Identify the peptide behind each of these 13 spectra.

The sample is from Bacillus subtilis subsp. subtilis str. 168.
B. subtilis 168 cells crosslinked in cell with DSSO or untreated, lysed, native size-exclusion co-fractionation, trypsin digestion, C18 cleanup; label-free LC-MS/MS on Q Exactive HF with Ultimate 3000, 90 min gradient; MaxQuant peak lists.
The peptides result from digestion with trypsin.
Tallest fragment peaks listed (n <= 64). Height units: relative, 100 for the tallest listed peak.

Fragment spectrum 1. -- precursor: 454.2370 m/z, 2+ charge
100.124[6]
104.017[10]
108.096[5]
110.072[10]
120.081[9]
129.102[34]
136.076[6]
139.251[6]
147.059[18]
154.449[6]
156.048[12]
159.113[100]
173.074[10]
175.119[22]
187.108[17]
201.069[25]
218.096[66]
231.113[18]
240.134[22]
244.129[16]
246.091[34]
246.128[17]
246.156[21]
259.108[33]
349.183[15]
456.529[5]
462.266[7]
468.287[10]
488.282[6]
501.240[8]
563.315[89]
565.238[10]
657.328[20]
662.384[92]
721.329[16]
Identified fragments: [(175.119, "y1"), (349.183, "y3"), (462.266, "y4"), (563.315, "y5"), (662.384, "y6"), (246.091, "b2"), (218.096, "a2")]
Putative peptide: AC[+71.0371]VTLSSR
Posterior probability: 90%
Other candidates: n/a
Protein match: ATP-dependent Clp protease ATP-binding subunit ClpE (clpE, O31673); Location: 283-290

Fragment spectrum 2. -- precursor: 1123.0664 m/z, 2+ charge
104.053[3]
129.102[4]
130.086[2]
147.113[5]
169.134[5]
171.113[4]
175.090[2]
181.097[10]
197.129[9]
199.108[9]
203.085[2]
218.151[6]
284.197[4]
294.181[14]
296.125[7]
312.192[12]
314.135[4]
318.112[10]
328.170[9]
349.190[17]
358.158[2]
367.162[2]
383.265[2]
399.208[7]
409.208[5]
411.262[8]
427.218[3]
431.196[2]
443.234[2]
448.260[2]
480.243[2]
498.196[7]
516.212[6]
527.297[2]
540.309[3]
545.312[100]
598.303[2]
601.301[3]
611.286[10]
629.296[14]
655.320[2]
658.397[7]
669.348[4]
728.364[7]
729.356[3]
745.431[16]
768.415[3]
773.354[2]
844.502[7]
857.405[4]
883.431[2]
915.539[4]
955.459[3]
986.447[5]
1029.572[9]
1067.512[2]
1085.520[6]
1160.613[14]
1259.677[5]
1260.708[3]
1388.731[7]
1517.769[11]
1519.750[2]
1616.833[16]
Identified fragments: [(147.113, "y1"), (218.151, "y2"), (349.190, "y3"), (448.260, "y4"), (545.312, "y5"), (658.397, "y6"), (745.431, "y7"), (844.502, "y8"), (915.539, "y9"), (1029.572, "y10"), (1160.613, "y11"), (1259.677, "y12"), (1388.731, "y13"), (1517.769, "y14"), (1616.833, "y15"), (203.085, "b2"), (318.112, "b3"), (516.212, "b5"), (629.296, "b6"), (728.364, "b7"), (857.405, "b8"), (986.447, "b9"), (1085.520, "b10"), (129.102, "y1-H2O"), (130.086, "y1-NH3"), (498.196, "b5-H2O"), (611.286, "b6-H2O"), (1067.512, "b10-H2O"), (175.090, "a2"), (601.301, "a6"), (169.134, "int PV-CO"), (171.113, "int AV"), (181.097, "int PT-H2O"), (197.129, "int PV"), (199.108, "int PT"), (294.181, "int PTI-H2O"), (296.125, "int DPT-H2O"), (312.192, "int PTI"), (314.135, "int DPT"), (328.170, "int PVM"), (358.158, "int VEE"), (399.208, "int PVMA"), (411.262, "int PTIV"), (427.218, "int DPTI"), (669.348, "int PTIVEE"), (104.053, "imm M")]
Putative peptide: MADPTIVEEVMNAVSIPVMAK
Posterior probability: 99%
Other candidates: n/a
Backbone bonds with an ion: 18 of 20; Protein match: Pyridoxal 5'-phosphate synthase subunit PdxS (pdxS, P37527); Location: 61-81

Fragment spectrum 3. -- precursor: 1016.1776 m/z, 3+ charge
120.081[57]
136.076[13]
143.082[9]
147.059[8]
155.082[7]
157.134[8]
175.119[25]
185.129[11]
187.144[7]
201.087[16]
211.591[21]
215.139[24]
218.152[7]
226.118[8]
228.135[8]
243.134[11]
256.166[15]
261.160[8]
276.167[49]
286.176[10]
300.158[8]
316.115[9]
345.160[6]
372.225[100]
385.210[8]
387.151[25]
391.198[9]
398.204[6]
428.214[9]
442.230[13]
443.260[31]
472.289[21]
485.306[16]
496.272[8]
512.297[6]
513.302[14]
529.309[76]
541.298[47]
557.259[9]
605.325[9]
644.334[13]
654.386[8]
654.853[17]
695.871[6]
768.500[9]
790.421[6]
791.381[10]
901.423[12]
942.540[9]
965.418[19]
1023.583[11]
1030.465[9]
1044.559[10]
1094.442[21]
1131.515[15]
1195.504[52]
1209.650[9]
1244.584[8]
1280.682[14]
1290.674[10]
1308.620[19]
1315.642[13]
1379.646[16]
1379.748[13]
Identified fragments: [(175.119, "y1"), (276.167, "y2"), (472.289, "y4"), (529.309, "y5"), (644.334, "y6"), (791.381, "y7"), (965.418, "y8"), (1195.504, "y10"), (1379.646, "y12"), (143.082, "b2"), (256.166, "b3"), (385.210, "b4"), (442.230, "b5"), (541.298, "b6"), (654.386, "b7"), (228.135, "y4-NH3++"), (901.423, "y8-CH4SO"), (1030.465, "y9-CH4SO"), (1131.515, "y10-CH4SO"), (1290.674, "b12-H2O"), (513.302, "a6"), (155.082, "int GP"), (157.134, "int AL-CO"), (185.129, "int AL"), (187.144, "int LT-CO"), (215.139, "int LT"), (243.134, "int LE"), (261.160, "int FL"), (286.176, "int ALT"), (300.158, "int LEG"), (391.198, "int IYN"), (120.081, "imm F"), (136.076, "imm Y")]
Putative peptide: AALEGVIYNLYTVFLALTEC[+71.0371]M[+15.9949]DGPVTR
Posterior probability: 90%
Other candidates: n/a
Protein match: Gluconokinase (gntK, P12011); Location: 380-406

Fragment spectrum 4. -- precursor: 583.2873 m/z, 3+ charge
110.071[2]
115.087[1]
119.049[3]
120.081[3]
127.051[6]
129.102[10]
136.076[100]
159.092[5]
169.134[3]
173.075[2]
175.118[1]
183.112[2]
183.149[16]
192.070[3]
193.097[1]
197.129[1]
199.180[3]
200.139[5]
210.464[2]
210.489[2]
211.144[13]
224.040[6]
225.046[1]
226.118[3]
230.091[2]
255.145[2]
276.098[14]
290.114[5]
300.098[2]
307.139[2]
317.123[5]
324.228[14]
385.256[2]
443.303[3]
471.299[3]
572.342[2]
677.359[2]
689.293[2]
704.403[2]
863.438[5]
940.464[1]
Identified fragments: [(175.118, "y1"), (385.256, "y3"), (677.359, "y5"), (863.438, "y6"), (689.293, "b6"), (255.145, "y2-NH3"), (169.134, "int PV-CO"), (183.149, "int LP-CO"), (197.129, "int PV"), (211.144, "int LP"), (226.118, "int QP"), (136.076, "imm Y"), (159.092, "imm W")]
Putative peptide: MKGDEQPVWYELPR
Posterior probability: 90%
Other candidates: n/a
Backbone bonds with an ion: 5 of 13; Protein match: Nitric oxide synthase oxygenase (nos, O34453); Location: 176-189

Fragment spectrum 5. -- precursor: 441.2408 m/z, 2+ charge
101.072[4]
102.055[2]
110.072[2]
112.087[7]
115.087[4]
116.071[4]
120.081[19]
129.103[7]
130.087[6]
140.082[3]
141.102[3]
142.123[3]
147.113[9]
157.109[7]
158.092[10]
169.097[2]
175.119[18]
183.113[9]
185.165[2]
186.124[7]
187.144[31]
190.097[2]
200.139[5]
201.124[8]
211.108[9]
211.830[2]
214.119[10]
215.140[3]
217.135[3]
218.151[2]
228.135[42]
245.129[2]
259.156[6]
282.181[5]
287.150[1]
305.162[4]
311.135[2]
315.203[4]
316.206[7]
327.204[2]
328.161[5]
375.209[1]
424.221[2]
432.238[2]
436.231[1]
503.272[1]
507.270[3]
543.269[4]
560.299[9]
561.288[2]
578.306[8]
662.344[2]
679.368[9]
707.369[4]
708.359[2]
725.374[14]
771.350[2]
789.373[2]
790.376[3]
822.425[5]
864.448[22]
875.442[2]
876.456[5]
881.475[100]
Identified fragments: [(175.119, "y1"), (436.231, "y4"), (507.270, "y5"), (578.306, "y6"), (725.374, "y7"), (375.209, "b3"), (503.272, "b5"), (560.299, "b6"), (707.369, "b7"), (157.109, "y1-H2O"), (158.092, "y1-NH3"), (305.162, "y2-NH3"), (561.288, "y6-NH3"), (708.359, "y7-NH3"), (287.150, "b2-NH3"), (543.269, "b6-NH3"), (679.368, "a7"), (432.238, "precursor-H2O++"), (881.475, "precursor"), (112.087, "imm R-NH3"), (120.081, "imm F")]
Putative peptide: RFAAGGFR
Posterior probability: 99%
Other candidates: n/a
Backbone bonds with an ion: 7 of 7; Protein match: Prephenate dehydrogenase (tyrA, P20692); Location: 216-223

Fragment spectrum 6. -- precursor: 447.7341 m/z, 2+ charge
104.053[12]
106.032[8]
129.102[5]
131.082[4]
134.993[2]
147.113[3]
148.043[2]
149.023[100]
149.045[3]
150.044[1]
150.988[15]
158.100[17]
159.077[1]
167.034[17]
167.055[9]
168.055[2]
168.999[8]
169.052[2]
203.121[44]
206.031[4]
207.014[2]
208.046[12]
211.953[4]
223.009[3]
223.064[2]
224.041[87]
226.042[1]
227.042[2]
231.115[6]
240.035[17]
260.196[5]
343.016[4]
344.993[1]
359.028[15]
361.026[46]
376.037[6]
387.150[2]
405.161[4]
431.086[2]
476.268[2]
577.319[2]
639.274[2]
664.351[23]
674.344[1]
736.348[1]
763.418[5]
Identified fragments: [(147.113, "y1"), (260.196, "y2"), (476.268, "y4"), (577.319, "y5"), (664.351, "y6"), (763.418, "y7"), (231.115, "b2"), (129.102, "y1-H2O"), (203.121, "a2"), (104.053, "imm M")]
Putative peptide: MVSTSEIK
Posterior probability: 99%
Other candidates: n/a
Backbone bonds with an ion: 6 of 7

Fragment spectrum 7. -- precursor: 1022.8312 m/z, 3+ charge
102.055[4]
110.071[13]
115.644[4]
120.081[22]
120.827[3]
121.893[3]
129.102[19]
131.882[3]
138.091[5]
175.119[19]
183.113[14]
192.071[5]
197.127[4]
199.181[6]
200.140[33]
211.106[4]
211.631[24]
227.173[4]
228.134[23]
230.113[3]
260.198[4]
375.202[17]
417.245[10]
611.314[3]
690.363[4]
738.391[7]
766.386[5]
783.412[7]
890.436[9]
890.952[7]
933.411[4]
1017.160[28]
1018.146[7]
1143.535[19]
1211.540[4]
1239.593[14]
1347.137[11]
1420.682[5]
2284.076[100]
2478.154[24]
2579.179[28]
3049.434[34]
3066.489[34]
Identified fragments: [(175.119, "y1"), (417.245, "y3"), (2284.076, "y18"), (2478.154, "y20"), (1239.593, "y20++"), (2579.179, "y21"), (228.134, "b2"), (375.202, "b3"), (783.412, "b7"), (211.106, "b2-NH3"), (766.386, "b7-NH3"), (200.140, "a2"), (1017.160, "precursor-NH3+++"), (3066.489, "precursor"), (199.181, "int LL-CO"), (227.173, "int LL"), (102.055, "imm E"), (110.071, "imm H"), (120.081, "imm F")]
Putative peptide: QVFLTGHPEYDTNTLLQEYERDLER
Posterior probability: 90%
Other candidates: n/a
Backbone bonds with an ion: 7 of 24; Protein match: Homoserine O-acetyltransferase (metAA, P54167); Location: 229-253

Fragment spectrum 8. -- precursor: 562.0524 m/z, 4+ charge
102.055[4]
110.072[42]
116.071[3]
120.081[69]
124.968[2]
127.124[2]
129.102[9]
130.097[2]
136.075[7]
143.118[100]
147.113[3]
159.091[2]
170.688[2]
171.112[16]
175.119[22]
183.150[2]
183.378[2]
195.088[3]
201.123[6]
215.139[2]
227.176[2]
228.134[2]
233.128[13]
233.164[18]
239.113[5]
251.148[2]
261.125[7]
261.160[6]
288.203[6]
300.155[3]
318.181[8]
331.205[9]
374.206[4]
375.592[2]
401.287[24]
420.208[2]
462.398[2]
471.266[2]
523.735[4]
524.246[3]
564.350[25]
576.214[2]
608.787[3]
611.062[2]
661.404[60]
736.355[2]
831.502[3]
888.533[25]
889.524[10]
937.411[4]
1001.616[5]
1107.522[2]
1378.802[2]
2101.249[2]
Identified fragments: [(175.119, "y1"), (288.203, "y2"), (401.287, "y3"), (564.350, "y4"), (661.404, "y5"), (331.205, "y5++"), (831.502, "y7"), (888.533, "y8"), (1001.616, "y9"), (171.112, "b2"), (318.181, "b3"), (1107.522, "b10"), (736.355, "b14++"), (143.118, "a2"), (195.088, "int HG"), (215.139, "int IT"), (227.176, "int LL"), (228.134, "int IGG"), (233.128, "int PY-CO"), (233.164, "int LF-CO"), (239.113, "int TH"), (251.148, "int HI"), (261.125, "int PY"), (261.160, "int LF"), (374.206, "int IPY"), (102.055, "imm E"), (110.072, "imm H"), (120.081, "imm F"), (136.075, "imm Y")]
Putative peptide: GLFITHGHEDHIGGIPYLLR
Posterior probability: 99%
Other candidates: n/a
Backbone bonds with an ion: 12 of 19; Protein match: Ribonuclease J1 (rnjA, Q45493); Location: 69-88

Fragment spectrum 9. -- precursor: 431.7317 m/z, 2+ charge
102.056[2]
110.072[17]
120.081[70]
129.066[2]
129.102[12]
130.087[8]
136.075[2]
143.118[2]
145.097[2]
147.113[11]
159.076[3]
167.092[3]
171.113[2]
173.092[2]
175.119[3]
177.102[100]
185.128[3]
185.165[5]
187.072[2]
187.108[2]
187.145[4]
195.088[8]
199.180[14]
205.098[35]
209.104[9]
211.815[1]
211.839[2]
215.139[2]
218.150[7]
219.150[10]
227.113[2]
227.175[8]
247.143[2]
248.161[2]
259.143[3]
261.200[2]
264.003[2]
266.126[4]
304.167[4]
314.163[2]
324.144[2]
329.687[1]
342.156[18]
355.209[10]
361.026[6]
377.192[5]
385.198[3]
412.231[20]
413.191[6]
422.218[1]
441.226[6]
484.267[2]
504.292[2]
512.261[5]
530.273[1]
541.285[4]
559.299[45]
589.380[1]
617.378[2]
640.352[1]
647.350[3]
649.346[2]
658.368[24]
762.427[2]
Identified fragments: [(147.113, "y1"), (218.150, "y2"), (355.209, "y3"), (412.231, "y4"), (559.299, "y5"), (658.368, "y6"), (329.687, "y6++"), (205.098, "b2"), (304.167, "b3"), (129.102, "y1-H2O"), (130.087, "y1-NH3"), (177.102, "a2"), (167.092, "int GH-CO"), (195.088, "int GH"), (209.104, "int HA"), (219.150, "int FV-CO"), (247.143, "int FV"), (266.126, "int GHA"), (342.156, "int FGH"), (413.191, "int FGHA"), (441.226, "int VFGH"), (110.072, "imm H"), (120.081, "imm F")]
Putative peptide: GFVFGHAK
Posterior probability: 99%
Other candidates: n/a
Backbone bonds with an ion: 6 of 7; Protein match: Uncharacterized protein YcsD (ycsD, P42961); Location: 104-111

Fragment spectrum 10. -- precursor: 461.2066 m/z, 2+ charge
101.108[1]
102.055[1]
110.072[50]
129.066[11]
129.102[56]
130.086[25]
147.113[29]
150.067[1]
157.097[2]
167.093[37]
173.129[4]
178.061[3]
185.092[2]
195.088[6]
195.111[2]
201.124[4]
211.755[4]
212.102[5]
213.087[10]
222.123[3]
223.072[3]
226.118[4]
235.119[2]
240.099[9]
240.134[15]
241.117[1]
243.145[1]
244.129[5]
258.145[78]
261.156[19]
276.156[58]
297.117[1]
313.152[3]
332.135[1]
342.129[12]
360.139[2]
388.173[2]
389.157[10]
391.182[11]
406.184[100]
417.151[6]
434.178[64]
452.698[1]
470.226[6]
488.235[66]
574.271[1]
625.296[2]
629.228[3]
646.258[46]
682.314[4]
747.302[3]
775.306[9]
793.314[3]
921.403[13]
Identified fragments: [(147.113, "y1"), (276.156, "y2"), (391.182, "y3"), (488.235, "y4"), (625.296, "y5"), (313.152, "y5++"), (682.314, "y6"), (240.099, "b2"), (297.117, "b3"), (434.178, "b4"), (646.258, "b6"), (775.306, "b7"), (129.102, "y1-H2O"), (130.086, "y1-NH3"), (258.145, "y2-H2O"), (470.226, "y4-H2O"), (223.072, "b2-NH3"), (417.151, "b4-NH3"), (629.228, "b6-NH3"), (212.102, "a2"), (406.184, "a4"), (747.302, "a7"), (452.698, "precursor-NH3++"), (921.403, "precursor"), (167.093, "int GH-CO"), (185.092, "int PD-CO"), (195.088, "int GH"), (213.087, "int PD"), (235.119, "int HP"), (342.129, "int PDE"), (101.108, "imm K"), (102.055, "imm E"), (110.072, "imm H")]
Putative peptide: [Gln->pyro-Glu]-QQGHPDEK
Posterior probability: 99%
Other candidates: n/a
Backbone bonds with an ion: 6 of 7; Protein match: 4-hydroxy-tetrahydrodipicolinate reductase (dapB, P42976); Location: 183-190

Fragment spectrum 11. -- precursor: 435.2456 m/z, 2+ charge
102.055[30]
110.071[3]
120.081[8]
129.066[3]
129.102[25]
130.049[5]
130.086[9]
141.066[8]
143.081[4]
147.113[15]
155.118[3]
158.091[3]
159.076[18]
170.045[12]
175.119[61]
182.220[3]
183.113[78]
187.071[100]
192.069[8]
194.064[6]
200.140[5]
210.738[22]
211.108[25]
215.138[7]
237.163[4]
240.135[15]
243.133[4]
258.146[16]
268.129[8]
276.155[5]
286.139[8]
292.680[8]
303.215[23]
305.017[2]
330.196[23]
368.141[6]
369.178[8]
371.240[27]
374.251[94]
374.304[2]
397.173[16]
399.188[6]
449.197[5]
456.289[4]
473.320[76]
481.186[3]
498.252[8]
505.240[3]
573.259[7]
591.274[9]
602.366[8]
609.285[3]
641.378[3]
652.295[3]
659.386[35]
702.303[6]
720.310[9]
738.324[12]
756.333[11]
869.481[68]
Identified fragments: [(175.119, "y1"), (303.215, "y2"), (374.251, "y3"), (473.320, "y4"), (237.163, "y4++"), (602.366, "y5"), (659.386, "y6"), (330.196, "y6++"), (211.108, "b2"), (268.129, "b3"), (397.173, "b4"), (158.091, "y1-NH3"), (456.289, "y4-NH3"), (292.680, "y5-H2O++"), (641.378, "y6-H2O"), (183.113, "a2"), (240.135, "a3"), (369.178, "a4"), (869.481, "precursor"), (159.076, "int GE-CO"), (187.071, "int GE"), (200.140, "int AK"), (286.139, "int VGE"), (102.055, "imm E")]
Putative peptide: [Gln->pyro-Glu]-QVGEVAKR
Posterior probability: 99%
Other candidates: n/a
Backbone bonds with an ion: 6 of 7; Protein match: Chaperone protein DnaK (dnaK, P17820); Location: 48-55

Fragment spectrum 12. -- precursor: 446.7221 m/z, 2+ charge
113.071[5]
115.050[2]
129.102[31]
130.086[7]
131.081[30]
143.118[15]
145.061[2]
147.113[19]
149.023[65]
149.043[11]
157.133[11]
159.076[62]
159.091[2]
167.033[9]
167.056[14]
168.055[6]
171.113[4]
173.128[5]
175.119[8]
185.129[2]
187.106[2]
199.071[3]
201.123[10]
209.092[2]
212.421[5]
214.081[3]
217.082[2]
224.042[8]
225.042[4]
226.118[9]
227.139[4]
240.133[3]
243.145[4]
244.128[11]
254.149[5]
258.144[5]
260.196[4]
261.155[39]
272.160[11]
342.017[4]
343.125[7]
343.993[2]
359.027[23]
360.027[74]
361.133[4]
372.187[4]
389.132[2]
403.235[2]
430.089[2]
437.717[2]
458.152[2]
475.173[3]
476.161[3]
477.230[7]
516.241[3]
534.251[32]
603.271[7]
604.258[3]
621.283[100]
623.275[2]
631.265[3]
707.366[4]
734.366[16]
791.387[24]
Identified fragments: [(147.113, "y1"), (261.155, "y2"), (477.230, "y4"), (534.251, "y5"), (621.283, "y6"), (734.366, "y7"), (791.387, "y8"), (159.076, "b2"), (272.160, "b3"), (129.102, "y1-H2O"), (130.086, "y1-NH3"), (243.145, "y2-H2O"), (244.128, "y2-NH3"), (372.187, "y3-H2O"), (516.241, "y5-H2O"), (603.271, "y6-H2O"), (604.258, "y6-NH3"), (254.149, "b3-H2O"), (131.081, "a2"), (437.717, "precursor-H2O++"), (143.118, "int GL-CO"), (145.061, "int SG"), (171.113, "int GL"), (173.128, "int LS-CO"), (199.071, "int SE-H2O"), (201.123, "int LS"), (217.082, "int SE"), (240.133, "int GLS-H2O"), (258.144, "int GLS"), (361.133, "int SGSE")]
Putative peptide: TGLSGSENK
Posterior probability: 99%
Other candidates: n/a
Backbone bonds with an ion: 7 of 8; Protein match: Copper transport protein CutJ (cutJ, C0SP95); Location: 485-493

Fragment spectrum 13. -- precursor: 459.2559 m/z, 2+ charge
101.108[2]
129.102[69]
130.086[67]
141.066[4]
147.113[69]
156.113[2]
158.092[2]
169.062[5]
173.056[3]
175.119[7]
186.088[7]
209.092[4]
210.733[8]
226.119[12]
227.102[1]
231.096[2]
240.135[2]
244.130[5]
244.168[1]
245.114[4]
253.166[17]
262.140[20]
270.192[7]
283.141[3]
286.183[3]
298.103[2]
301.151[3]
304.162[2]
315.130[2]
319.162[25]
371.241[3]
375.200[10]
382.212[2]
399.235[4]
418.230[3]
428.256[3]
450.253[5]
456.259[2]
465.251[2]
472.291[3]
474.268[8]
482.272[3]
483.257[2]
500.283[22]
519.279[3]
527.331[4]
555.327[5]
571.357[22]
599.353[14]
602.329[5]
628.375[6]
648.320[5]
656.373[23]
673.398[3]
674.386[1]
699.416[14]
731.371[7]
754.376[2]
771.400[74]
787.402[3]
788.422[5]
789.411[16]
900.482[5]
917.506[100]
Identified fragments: [(147.113, "y1"), (262.140, "y2"), (319.162, "y3"), (418.230, "y4"), (519.279, "y5"), (648.320, "y6"), (270.192, "b2"), (399.235, "b3"), (500.283, "b4"), (599.353, "b5"), (656.373, "b6"), (771.400, "b7"), (129.102, "y1-H2O"), (130.086, "y1-NH3"), (244.130, "y2-H2O"), (245.114, "y2-NH3"), (301.151, "y3-H2O"), (787.402, "y7-NH3"), (253.166, "b2-NH3"), (382.212, "b3-NH3"), (482.272, "b4-H2O"), (483.257, "b4-NH3"), (754.376, "b7-NH3"), (371.241, "a3"), (472.291, "a4"), (571.357, "a5"), (628.375, "a6"), (450.253, "precursor-H2O++"), (917.506, "precursor"), (173.056, "int GD"), (231.096, "int ET"), (101.108, "imm K")]
Putative peptide: IRETVGDK
Posterior probability: 99%
Other candidates: n/a
Backbone bonds with an ion: 6 of 7; Protein match: GMP synthase [glutamine-hydrolyzing] (guaA, P29727); Location: 212-219